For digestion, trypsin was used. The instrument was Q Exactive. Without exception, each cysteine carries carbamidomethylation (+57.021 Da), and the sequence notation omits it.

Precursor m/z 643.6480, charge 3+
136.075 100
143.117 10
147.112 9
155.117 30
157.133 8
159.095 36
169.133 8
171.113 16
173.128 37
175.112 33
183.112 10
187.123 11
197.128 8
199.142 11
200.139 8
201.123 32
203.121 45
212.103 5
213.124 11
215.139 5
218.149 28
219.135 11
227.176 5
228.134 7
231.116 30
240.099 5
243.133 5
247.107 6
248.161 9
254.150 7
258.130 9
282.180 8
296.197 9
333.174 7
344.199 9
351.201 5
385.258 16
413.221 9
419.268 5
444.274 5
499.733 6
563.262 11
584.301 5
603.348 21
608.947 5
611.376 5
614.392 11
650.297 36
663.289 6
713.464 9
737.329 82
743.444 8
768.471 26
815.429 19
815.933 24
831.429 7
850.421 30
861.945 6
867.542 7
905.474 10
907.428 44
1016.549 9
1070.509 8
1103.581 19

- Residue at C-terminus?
  K (lysine).

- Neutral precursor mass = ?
  M = (m/z − 1.00728) × 3 = 1927.922 Da.

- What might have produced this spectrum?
  VMLSIGGGGSYGLSSTEDAK
Assignment confidence: secure
Other contenders: none in contention

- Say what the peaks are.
  147.112 (y_1); 218.149 (y_2); 333.174 (y_3); 563.262 (y_5); 650.297 (y_6); 737.329 (y_7); 850.421 (y_8); 907.428 (y_9); 1070.509 (y_10); 231.116 (b_2); 344.199 (b_3); 200.139 (y_2-H2O); 201.123 (y_2-NH3); 413.221 (b_4-H2O); 203.121 (a_2); 143.117 (internal IG-CO); 171.113 (internal IG); 228.134 (internal IGG); 136.075 (Imm-Y)

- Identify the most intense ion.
  At m/z 136.075 the ion is Imm-Y, which denotes the immonium ion of tyrosine.

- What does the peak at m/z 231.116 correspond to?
  Ion b_2 is the peak at m/z 231.116: the first 2 residues (VM), charge 1+.